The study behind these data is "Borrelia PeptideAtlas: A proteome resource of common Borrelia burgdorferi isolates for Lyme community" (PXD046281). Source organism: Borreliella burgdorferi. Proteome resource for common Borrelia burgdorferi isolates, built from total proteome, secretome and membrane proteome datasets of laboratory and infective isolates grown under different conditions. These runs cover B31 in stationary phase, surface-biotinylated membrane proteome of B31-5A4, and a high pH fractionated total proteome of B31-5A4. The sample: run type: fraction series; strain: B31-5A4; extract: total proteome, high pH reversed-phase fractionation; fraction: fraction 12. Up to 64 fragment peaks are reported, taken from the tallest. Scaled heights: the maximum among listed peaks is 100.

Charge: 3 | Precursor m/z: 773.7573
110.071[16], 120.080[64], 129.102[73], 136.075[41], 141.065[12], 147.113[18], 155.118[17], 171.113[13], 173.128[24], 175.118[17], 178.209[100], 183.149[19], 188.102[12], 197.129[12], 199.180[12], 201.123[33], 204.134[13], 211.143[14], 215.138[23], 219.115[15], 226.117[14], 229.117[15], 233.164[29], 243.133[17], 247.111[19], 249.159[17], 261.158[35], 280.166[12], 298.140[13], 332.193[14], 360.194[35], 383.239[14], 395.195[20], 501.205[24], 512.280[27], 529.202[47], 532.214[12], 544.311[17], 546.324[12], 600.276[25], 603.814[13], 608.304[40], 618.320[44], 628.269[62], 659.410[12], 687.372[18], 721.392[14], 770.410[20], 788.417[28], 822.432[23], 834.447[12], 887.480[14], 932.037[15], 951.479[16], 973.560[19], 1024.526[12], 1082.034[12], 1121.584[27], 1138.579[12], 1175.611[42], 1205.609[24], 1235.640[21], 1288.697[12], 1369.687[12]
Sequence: M[+15.9949]VLLDVTPLSLGIETLGGVM[+15.9949]TK
Posterior probability: 99%
Formula: C102H179N23O33S2 | Calculated mass: 2318.2477 Da | Intensity explained: 27% | Bonds covered: 11 of 21 | Neutral mass: 2318.250 Da
Explained peaks: 129.10 -> y1-H2O, 147.11 -> y1, 219.12 -> a2, 247.11 -> b2, 360.19 -> b3, 395.20 -> y3, 544.31 -> y6-CH4SO, 608.30 -> y6, 687.37 -> b6, 721.39 -> y7, 770.41 -> b7-H2O, 788.42 -> b7, 822.43 -> y8, 887.48 -> y9-CH4SO, 951.48 -> y9, 1121.58 -> y11